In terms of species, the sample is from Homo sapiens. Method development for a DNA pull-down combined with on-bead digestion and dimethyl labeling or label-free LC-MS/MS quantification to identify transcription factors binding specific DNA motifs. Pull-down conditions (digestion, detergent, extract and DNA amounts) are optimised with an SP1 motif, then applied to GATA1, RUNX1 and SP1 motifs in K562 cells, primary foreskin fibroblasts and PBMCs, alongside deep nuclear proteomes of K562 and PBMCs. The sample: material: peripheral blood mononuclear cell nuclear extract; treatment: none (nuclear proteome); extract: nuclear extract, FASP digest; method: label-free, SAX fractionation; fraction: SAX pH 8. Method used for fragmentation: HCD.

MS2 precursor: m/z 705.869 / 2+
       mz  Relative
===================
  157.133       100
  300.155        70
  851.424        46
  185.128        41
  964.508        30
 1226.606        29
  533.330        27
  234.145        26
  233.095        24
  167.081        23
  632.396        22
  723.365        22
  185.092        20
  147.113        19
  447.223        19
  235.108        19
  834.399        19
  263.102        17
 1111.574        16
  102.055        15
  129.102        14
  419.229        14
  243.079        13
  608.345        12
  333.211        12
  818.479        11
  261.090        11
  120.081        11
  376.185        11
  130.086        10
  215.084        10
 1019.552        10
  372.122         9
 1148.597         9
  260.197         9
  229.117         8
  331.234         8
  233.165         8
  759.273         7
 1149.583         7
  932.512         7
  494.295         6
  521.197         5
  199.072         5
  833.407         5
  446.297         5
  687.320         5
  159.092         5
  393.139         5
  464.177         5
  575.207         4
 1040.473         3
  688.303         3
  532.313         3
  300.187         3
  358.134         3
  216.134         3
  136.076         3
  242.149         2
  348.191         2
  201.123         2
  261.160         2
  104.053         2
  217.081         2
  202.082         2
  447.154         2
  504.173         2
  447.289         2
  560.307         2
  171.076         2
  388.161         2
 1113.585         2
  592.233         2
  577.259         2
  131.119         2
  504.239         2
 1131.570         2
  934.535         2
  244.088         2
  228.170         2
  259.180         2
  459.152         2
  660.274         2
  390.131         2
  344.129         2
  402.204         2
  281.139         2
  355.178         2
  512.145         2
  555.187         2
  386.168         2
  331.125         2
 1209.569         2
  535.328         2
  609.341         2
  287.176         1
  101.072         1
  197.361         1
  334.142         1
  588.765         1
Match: AIDFIQDNYALK
Posterior probability: 0.99
Other possibilities: none found
Modified residues: none; Molecular formula: C65H99N15O20; Monoisotopic mass: 1409.7191 Da; Protein's organism: Homo sapiens; Neutral mass: 1409.723 Da; Order not shown by the fragments: A1-I2
Annotation: 101.07 (imm Q) | 120.08 (imm F) | 129.10 (y1-H2O) | 130.09 (y1-NH3) | 136.08 (imm Y) | 147.11 (y1) | 157.13 (a2) | 185.13 (b2) | 201.12 (int(ID-CO)) | 229.12 (int(ID)) | 233.17 (int(FI-CO)) | 235.11 (int(YA)) | 242.15 (int(IQ)) | 260.20 (y2) | 261.16 (int(FI)) | 263.10 (int(DF)) | 300.16 (b3) | 331.23 (y3) | 348.19 (int(YAL)) | 358.13 (int(QDN)) | 376.19 (int(IDF)) | 393.14 (int(DNY)) | 419.23 (a4) | 447.22 (b4) | 464.18 (int(DNYA)) | 494.30 (y4) | 521.20 (int(QDNY)) | 532.31 (a5) | 560.31 (b5) | 608.35 (y5) | 723.37 (y6) | 833.41 (y7-H2O) | 834.40 (y7-NH3) | 851.42 (y7) | 964.51 (y8) | 1111.57 (y9) | 1209.57 (y10-NH3) | 1226.61 (y10)